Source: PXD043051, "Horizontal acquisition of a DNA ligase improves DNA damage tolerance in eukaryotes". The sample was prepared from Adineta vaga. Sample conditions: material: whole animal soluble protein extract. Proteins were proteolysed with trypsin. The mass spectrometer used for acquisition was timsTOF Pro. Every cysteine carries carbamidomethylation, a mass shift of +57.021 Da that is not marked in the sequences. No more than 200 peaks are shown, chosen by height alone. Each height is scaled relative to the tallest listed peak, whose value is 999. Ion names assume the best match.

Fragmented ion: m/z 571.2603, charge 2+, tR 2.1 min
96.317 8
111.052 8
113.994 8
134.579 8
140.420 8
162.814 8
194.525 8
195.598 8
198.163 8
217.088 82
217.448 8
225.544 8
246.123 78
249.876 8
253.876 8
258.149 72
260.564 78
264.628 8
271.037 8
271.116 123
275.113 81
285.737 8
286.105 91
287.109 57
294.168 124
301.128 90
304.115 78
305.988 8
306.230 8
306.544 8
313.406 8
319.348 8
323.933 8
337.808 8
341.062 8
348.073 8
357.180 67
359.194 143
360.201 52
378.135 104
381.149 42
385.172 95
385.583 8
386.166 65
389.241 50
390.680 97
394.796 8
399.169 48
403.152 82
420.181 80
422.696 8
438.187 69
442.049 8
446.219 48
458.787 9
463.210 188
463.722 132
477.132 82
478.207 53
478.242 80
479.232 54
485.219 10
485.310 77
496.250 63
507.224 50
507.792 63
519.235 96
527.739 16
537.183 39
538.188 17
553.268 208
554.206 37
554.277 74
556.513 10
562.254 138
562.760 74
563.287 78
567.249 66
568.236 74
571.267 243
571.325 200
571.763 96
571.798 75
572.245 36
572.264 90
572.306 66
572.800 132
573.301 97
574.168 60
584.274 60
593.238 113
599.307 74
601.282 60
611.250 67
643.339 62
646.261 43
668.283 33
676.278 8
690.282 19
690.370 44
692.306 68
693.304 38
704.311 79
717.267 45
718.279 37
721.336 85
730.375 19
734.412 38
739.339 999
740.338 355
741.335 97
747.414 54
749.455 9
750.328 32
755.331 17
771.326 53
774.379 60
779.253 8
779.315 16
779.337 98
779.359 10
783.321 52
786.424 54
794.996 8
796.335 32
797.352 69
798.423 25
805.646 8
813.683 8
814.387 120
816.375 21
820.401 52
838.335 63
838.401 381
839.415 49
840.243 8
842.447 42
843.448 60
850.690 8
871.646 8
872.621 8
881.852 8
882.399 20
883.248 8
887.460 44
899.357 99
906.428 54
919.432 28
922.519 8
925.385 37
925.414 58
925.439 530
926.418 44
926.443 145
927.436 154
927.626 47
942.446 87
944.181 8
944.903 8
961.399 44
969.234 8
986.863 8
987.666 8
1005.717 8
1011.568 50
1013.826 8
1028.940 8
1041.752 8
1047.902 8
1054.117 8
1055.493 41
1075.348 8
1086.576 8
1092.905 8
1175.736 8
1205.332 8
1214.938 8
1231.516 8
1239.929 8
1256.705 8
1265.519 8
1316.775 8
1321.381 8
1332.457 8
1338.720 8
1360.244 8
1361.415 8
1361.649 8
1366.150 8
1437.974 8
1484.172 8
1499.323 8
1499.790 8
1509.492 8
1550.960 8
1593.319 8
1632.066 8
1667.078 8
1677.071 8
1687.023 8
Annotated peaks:
| m/z | ion |
|---|---|
| 359.19 | y3 |
| 496.25 | y4 |
| 553.27 | y5 |
| 739.34 | y7 |
| 838.40 | y8 |
| 925.44 | y9 |
| 527.74 | y10 2+ |
| 304.12 | b3 |
| 646.26 | b7 |
| 783.32 | b8 |
| 478.24 | y4-H2O |
| 479.23 | y4-NH3 |
| 721.34 | y7-H2O |
| 820.40 | y8-H2O |
| 519.24 | y10-NH3 2+ |
| 286.11 | b3-H2O |
| 385.17 | b4-H2O |
| 755.33 | a8 |
| 562.25 | p-H2O 2+ |
| 381.15 | int. GEGH |
| 360.20 | y3 isotope |
| 554.28 | y5 isotope |
| 562.76 | p-H2O 2+ isotope |
| 740.34 | y7 isotope |
| 741.34 | y7 2nd isotope |
| 926.44 | y9 isotope |
Interpretation: SESVGEGHPDK [0.99]
Precursor mass error: +1.2 ppm
Explained intensity: 38%
Backbone bonds with an ion: 7 of 10
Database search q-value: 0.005
Measured neutral mass: 1140.506 Da
Peptide ends: one end was not made by the enzyme
Order not shown by the fragments: G5-E6, P9-K11